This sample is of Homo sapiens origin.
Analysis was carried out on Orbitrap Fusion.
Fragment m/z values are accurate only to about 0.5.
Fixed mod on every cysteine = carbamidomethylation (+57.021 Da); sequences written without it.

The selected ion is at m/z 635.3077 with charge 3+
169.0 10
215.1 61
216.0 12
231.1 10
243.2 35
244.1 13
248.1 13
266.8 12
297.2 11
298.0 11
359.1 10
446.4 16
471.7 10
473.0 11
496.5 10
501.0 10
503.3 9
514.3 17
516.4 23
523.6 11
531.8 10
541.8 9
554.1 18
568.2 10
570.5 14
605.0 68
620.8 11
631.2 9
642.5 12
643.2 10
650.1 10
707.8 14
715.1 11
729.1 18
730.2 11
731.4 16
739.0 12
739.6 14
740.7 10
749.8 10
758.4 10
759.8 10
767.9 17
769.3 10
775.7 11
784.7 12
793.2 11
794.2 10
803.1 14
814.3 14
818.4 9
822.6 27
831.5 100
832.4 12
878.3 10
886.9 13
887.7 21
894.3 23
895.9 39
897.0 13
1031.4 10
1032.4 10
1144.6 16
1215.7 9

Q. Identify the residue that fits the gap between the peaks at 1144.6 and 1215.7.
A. Subtraction gives 71.1, which matches the residue mass of alanine (A) (71.0).

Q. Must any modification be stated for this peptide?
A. No modifications to list.

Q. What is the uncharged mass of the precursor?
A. Computed: 1902.901 Da. Method: (m/z − 1.00728) × 3.

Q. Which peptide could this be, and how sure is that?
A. LEGQCTALHHDKHETK (high)

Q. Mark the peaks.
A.
248.1,y2
514.3,y4
642.5,y5
516.4,y8++
1144.6,y9
1215.7,y10
739.0,y12++
803.1,y13++
831.5,y14++
895.9,y15++
243.2,b2
215.1,a2

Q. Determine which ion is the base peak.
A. The m/z 831.5 peak is y14++, meaning the last 14 residues (GQCTALHHDKHETK), charge 2+.

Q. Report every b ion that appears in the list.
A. b2.

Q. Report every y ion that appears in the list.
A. y2, y4, y5, y8, y9, y10, y12, y13, y14 and y15.